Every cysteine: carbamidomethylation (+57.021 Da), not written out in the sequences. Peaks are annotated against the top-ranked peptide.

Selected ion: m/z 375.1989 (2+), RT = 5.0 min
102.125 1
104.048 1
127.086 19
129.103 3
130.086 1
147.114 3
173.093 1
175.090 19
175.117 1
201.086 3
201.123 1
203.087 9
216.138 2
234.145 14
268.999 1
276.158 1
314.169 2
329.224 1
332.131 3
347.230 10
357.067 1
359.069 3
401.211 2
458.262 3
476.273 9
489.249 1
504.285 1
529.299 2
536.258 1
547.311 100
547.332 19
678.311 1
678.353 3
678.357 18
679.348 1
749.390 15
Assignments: 147.114 -> y1 | 234.145 -> y2 | 347.230 -> y3 | 476.273 -> y4 | 547.311 -> y5 | 678.353 -> y6 | 203.087 -> b2 | 129.103 -> y1-H2O | 130.086 -> y1-NH3 | 216.138 -> y2-H2O | 458.262 -> y4-H2O | 529.299 -> y5-H2O | 175.090 -> a2 | 749.390 -> p | 173.093 -> int(AE-CO) | 201.086 -> int(AE) | 201.123 -> int(LS) | 332.131 -> int(MAE)
Proposed sequence: AMAELSK
Posterior probability: 99%
Calculated mass: 748.3789 Da
Intensity explained: 72%
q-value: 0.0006
Precursor neutral mass: 748.383 Da
Residues the ladder does not order: none

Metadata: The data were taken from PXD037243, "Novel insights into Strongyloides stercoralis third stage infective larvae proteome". Derived from Strongyloides stercoralis. 10,000 iL3 lysed in RapiGest/TEAB with sonication; reduced (TCEP), alkylated (iodoacetamide), trypsin-digested, C18 cleanup. Micro-LC (Halo C18) and nano-LC (PepMap C18) with TripleTOF 5600+ DDA; searched with ProteinPilot/Mascot against S. stercoralis UniProt. Sample details: material: infective third-stage larvae (iL3); time: 3 days agar plate culture; extract: RapiGest SF in TEAB lysate, tryptic digest. Peptides were produced with trypsin as the protease. Mass spectrometer used: TripleTOF 5600.